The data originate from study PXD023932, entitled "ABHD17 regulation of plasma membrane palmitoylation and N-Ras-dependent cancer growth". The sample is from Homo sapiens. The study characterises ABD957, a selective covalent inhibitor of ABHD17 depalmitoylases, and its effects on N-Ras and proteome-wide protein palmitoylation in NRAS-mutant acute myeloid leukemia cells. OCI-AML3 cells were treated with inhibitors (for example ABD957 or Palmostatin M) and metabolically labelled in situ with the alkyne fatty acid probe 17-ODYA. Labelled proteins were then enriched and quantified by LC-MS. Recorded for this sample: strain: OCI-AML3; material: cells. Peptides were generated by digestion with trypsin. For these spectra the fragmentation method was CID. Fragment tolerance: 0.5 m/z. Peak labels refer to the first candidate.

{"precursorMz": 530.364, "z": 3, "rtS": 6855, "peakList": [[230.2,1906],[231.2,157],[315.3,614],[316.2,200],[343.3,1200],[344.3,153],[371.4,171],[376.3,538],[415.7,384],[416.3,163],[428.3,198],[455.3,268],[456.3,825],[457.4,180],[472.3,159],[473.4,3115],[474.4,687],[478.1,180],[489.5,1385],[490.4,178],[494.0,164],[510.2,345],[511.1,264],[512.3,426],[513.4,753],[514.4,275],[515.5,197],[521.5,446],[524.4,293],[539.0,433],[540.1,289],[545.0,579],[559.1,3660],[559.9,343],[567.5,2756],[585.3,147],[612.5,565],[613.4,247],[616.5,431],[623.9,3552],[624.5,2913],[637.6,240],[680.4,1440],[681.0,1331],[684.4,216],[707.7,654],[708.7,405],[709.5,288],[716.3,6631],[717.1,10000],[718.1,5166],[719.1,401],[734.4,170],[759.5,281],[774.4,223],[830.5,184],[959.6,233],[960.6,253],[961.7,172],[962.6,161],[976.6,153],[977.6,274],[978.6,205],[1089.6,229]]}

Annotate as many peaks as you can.
- 315.3: a1+
- 343.3: b1+
- 376.3: y1+
- 455.3: y2-H2O+
- 456.3: b2+
- 457.4: b2+ isotope
- 473.4: y2+
- 474.4: y2+ isotope
- 489.5: y4++
- 513.4: b3+
- 514.4: b3+ isotope
- 539.0: y5++
- 559.1: b6++
- 567.5: y6++
- 612.5: b4+
- 613.4: b4+ isotope
- 623.9: y7++
- 759.5: b5+
- 960.6: y4-NH3+
- 961.7: y4-NH3+ isotope
- 977.6: y4+
- 978.6: y4+ isotope

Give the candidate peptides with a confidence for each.
[+229.1629]-IIGVFK[+229.1629]PK[+229.1629]
Reliability: 0.99
Lower-ranked matches: n/a

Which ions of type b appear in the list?
b1, b2, b3, b4, b5 and b6.

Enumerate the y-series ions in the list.
y1, y2, y4, y5, y6 and y7.

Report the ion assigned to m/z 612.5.
The peak at m/z 612.5 is assigned to b4+, which represents the first 4 residues (IIGV), charge 1+.

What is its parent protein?
Phosphatidylinositol 4-kinase type 2-beta (PI4K2B, Q8TCG2), residues 143 to 150.